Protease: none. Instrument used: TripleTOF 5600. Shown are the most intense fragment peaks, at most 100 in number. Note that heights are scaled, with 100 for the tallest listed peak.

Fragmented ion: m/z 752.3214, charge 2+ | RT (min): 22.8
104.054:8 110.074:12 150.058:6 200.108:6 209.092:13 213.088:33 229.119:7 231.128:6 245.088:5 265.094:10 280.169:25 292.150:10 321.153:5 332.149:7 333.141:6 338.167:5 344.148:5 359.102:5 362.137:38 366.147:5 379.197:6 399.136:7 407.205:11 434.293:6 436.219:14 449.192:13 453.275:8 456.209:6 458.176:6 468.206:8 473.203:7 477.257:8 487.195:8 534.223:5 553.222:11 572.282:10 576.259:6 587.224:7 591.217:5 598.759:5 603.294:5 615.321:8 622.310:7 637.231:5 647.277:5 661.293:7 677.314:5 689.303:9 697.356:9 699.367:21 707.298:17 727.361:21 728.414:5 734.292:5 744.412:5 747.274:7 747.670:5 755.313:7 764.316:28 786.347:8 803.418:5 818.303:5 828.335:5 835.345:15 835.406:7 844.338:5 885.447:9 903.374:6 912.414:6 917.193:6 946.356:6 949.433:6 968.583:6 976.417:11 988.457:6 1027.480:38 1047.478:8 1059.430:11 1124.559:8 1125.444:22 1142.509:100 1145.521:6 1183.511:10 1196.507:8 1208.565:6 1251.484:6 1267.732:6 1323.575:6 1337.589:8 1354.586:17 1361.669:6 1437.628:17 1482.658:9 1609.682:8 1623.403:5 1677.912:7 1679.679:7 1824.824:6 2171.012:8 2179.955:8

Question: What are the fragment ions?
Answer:
* 150.058 = y1 +M
* 362.137 = y3 +PD
* 591.217 = y5 +ND
* 1125.444 = y10
* 209.092 = b2 +(-17.03)-QP
* 379.197 = b4 +VA
* 436.219 = b5 +G
* 727.361 = b8 +PGH
* 1027.480 = b10 +WN
* 1142.509 = b11 +D
* 1354.586 = b13 +PD
* 572.282 = b7-H2O
* 280.169 = a3
* 104.054 = M immonium
* 110.074 = H immonium

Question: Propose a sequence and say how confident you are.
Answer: {"(-17.03)-QPVAGPGHWNDPDM": 0.99}

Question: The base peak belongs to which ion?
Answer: Ion b11 is the peak at m/z 1142.509: the first 11 residues (QPVAGPGHWND), charge 1+.

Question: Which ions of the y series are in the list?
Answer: y1, y3, y5 and y10.